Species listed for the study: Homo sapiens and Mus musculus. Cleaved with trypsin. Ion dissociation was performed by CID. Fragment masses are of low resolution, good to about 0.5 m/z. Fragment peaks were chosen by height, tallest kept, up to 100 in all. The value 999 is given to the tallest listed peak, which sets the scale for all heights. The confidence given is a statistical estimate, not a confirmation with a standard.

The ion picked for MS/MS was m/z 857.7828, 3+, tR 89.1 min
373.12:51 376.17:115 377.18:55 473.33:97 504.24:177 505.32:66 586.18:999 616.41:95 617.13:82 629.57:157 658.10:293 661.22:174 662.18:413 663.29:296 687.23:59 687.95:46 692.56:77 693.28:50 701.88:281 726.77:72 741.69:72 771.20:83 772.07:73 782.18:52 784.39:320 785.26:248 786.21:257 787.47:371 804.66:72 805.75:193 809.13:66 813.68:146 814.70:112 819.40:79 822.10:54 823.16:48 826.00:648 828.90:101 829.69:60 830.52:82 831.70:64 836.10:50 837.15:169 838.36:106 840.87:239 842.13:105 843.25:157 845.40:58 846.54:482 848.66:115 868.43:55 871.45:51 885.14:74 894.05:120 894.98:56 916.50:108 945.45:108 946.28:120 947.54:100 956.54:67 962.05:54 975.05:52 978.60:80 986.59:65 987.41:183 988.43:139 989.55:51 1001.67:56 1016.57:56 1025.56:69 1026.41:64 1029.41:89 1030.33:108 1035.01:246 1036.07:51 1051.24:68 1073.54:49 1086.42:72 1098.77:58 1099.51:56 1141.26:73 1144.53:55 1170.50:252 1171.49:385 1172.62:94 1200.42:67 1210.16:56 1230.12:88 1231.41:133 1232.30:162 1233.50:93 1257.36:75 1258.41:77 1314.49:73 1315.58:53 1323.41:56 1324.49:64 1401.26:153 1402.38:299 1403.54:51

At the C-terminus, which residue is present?
Lysine, i.e. K.

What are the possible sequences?
[TMT6plex]-SSGAEPSALGGGGGSPGAC[Carbamidomethyl]PALGAK[TMT6plex] (0.99)

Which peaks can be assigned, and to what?
376.17 y1+ | 473.33 y7++ | 504.24 y3+ | 505.32 y3+ M+1 | 586.18 y10++ | 658.10 y12++ or b14++ | 661.22 b5+ | 813.68 b18++ | 828.90 y17++ | 845.40 b7+ | 894.05 b19++ | 945.45 y7+ | 1016.57 y8+ | 1029.41 b9+ | 1073.54 y9+ | 1086.42 b10+ | 1170.50 y10+ | 1200.42 b12+

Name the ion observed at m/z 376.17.
m/z 376.17 = y1+; the last residue (K), charge 1+.

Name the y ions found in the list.
y1, y3, y7, y8, y9, y10 and y17.

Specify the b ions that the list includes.
b5, b7, b9, b10, b12, b18 and b19.

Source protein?
Reticulon-3 (Rtn3, Q9ES97, Mus musculus), residues 17 to 41.